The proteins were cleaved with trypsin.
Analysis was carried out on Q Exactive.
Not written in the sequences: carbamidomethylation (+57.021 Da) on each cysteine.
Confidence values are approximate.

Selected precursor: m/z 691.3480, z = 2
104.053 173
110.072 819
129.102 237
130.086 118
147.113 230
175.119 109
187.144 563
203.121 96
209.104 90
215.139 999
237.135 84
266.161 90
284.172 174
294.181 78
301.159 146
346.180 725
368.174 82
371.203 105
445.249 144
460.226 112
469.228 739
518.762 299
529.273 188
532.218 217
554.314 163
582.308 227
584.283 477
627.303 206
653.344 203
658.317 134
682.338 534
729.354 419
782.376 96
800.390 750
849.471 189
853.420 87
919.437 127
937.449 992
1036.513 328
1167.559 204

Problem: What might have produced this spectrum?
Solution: TLMVHAAEGTSHK (high)

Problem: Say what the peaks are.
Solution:
147.11,y1+
284.17,y2+
371.20,y3+
529.27,y5+
658.32,y6+
729.35,y7+
800.39,y8+
937.45,y9+
469.23,y9++
1036.51,y10+
518.76,y10++
1167.56,y11+
584.28,y11++
215.14,b2+
346.18,b3+
445.25,b4+
582.31,b5+
653.34,b6+
853.42,b8+
129.10,y1-H2O+
130.09,y1-NH3+
266.16,y2-H2O+
782.38,y8-H2O+
919.44,y9-H2O+
460.23,y9-H2O++
187.14,a2+
554.31,a5+
682.34,p-H2O++
209.10,int(HA)
237.14,int(VH)
368.17,int(MVH)
104.05,immonium M
110.07,immonium H

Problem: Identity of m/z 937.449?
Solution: The ion y9+ accounts for m/z 937.449: the last 9 residues (HAAEGTSHK), charge 1+.

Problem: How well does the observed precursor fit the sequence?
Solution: Against the calculated m/z of 691.3483, the error is -0.4 ppm.

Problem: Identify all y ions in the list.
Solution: y1, y2, y3, y5, y6, y7, y8, y9, y10 and y11.

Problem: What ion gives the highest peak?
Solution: Peak at m/z 215.139, assigned b2+: the first 2 residues (TL), charge 1+.